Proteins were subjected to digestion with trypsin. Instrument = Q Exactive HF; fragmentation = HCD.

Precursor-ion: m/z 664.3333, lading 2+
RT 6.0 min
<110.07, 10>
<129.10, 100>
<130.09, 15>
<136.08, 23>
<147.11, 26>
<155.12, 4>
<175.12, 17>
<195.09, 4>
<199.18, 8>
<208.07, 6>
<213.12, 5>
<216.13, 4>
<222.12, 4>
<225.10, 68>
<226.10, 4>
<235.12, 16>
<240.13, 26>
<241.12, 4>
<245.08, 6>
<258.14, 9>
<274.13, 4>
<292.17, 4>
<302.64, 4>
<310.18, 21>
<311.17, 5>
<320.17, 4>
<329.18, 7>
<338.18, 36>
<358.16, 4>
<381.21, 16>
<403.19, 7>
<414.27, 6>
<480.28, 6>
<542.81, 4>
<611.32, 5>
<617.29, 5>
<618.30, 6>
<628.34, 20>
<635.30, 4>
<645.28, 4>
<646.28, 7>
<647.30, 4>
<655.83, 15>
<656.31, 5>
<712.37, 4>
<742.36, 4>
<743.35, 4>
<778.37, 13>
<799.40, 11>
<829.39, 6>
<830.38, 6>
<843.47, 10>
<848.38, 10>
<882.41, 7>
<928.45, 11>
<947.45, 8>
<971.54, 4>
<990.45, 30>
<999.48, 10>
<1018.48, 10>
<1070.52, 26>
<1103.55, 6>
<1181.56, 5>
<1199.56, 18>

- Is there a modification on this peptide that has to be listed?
  The answer is no.

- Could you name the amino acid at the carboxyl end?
  K, that is, lysine.

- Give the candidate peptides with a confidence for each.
  KEAAESTMVAYK, very strong, 99%

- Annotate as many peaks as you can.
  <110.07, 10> unassigned
<129.10, 100> y1-H2O
<130.09, 15> y1-NH3
<136.08, 23> imm Y
<147.11, 26> y1
<155.12, 4> unassigned
<175.12, 17> unassigned
<195.09, 4> unassigned
<199.18, 8> unassigned
<208.07, 6> unassigned
<213.12, 5> unassigned
<216.13, 4> unassigned
<222.12, 4> unassigned
<225.10, 68> unassigned
<226.10, 4> unassigned
<235.12, 16> unassigned
<240.13, 26> b2-H2O
<241.12, 4> b2-NH3
<245.08, 6> unassigned
<258.14, 9> b2
<274.13, 4> unassigned
<292.17, 4> y2-H2O
<302.64, 4> unassigned
<310.18, 21> y2
<311.17, 5> b3-H2O
<320.17, 4> unassigned
<329.18, 7> b3
<338.18, 36> unassigned
<358.16, 4> unassigned
<381.21, 16> y3
<403.19, 7> unassigned
<414.27, 6> unassigned
<480.28, 6> y4
<542.81, 4> unassigned
<611.32, 5> y5
<617.29, 5> unassigned
<618.30, 6> unassigned
<628.34, 20> unassigned
<635.30, 4> unassigned
<645.28, 4> unassigned
<646.28, 7> unassigned
<647.30, 4> unassigned
<655.83, 15> unassigned
<656.31, 5> unassigned
<712.37, 4> y6
<742.36, 4> unassigned
<743.35, 4> unassigned
<778.37, 13> unassigned
<799.40, 11> y7
<829.39, 6> unassigned
<830.38, 6> unassigned
<843.47, 10> unassigned
<848.38, 10> b8
<882.41, 7> unassigned
<928.45, 11> y8
<947.45, 8> b9
<971.54, 4> unassigned
<990.45, 30> unassigned
<999.48, 10> y9
<1018.48, 10> b10
<1070.52, 26> y10
<1103.55, 6> unassigned
<1181.56, 5> b11
<1199.56, 18> y11

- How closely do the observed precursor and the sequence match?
  The calculated m/z equals 664.3318; accordingly, the error equals +2.3 ppm.

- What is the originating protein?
  GF14b protein (GF14b, I1I791), residues 143 to 154.